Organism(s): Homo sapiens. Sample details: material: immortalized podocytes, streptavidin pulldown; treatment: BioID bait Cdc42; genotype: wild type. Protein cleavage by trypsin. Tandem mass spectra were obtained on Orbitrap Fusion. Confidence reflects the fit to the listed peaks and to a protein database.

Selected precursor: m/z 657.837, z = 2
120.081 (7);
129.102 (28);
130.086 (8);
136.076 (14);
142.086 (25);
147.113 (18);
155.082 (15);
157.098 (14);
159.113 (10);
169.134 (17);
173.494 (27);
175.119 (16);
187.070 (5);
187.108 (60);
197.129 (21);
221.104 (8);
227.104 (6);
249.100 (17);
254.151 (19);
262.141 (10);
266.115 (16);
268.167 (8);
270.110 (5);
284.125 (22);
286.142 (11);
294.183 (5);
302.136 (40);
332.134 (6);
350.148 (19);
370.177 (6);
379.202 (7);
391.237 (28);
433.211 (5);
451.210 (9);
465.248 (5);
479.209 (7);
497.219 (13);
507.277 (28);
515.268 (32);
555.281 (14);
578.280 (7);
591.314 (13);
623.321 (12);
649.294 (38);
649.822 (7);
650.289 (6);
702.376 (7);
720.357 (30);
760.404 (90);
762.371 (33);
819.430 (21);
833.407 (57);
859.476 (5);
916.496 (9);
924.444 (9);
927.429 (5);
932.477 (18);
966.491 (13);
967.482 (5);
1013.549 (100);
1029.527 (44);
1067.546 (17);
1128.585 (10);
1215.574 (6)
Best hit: K(cm)DPGVPNSAPFK
Reliability: fair, 75%
Peak identities:
| m/z | ion |
|---|---|
| 147.113 | y1 |
| 294.183 | y2 |
| 391.237 | y3 |
| 760.404 | y7 |
| 859.476 | y8 |
| 916.496 | y9 |
| 1013.549 | y10 |
| 507.277 | y10^2 |
| 1128.585 | y11 |
| 302.136 | b2 |
| 555.281 | b5 |
| 924.444 | b9 |
| 129.102 | y1-18 |
| 130.086 | y1-17 |
| 284.125 | b2-18 |
| 159.113 | a1 |
| 254.151 | PGV internal |
| 270.110 | DPG internal |
| 370.177 | PNSA internal |
| 465.248 | PGVPN internal |
| 120.081 | immonium F |